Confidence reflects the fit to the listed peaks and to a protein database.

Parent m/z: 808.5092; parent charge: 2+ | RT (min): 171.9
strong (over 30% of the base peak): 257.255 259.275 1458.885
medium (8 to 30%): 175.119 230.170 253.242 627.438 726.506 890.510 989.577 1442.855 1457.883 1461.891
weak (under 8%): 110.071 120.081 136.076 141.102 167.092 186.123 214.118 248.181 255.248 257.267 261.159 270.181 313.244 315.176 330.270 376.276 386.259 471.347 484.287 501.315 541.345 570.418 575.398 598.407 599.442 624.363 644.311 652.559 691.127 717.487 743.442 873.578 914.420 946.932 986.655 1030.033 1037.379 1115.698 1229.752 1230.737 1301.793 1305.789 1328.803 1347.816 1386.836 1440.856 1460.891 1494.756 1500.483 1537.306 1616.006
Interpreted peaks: 230.170: cleaved tag; 989.577: y8; 627.438: b4; 890.510: y7; 175.119: y1; 726.506: b5; 1115.698: b8; 1616.006: precursor; 501.315: y4; 1229.752: b9; 873.578: b6; 120.081: immonium F; 986.655: b7; 484.287: y4-NH3; 1328.803: b10; 743.442: y6; 570.418: internal VLK(+229.16); 599.442: a4; 270.181: b3; 717.487: internal LK(+229.16)VF
Top hit: GVLK(+229.16)VFLENVIR, high, 99%
Modifications: a TMT 6/10/11-plex tag on K4
Formula: C73[13C]4H131N18[15N]O18
Calculated monoisotopic mass: 1615.0024 Da
Error: +0.9 ppm
Backbone bonds with an ion: 9 of 11
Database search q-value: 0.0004
Neutral mass: 1615.004 Da
Residues whose order the peaks leave open: G1-L3

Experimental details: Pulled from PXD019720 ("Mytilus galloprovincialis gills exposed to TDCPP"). Material from Mytilus galloprovincialis was analysed. Experimental condition: run type: fraction series; material: gills; mixed conditions: control, solvent control (acetone) and TDCPP 10 µg/L at 7 and 28 days; extract: high pH reversed-phase peptide fraction; fraction: fraction 8. The peptides result from digestion with trypsin. Source instrument: LTQ Orbitrap Elite.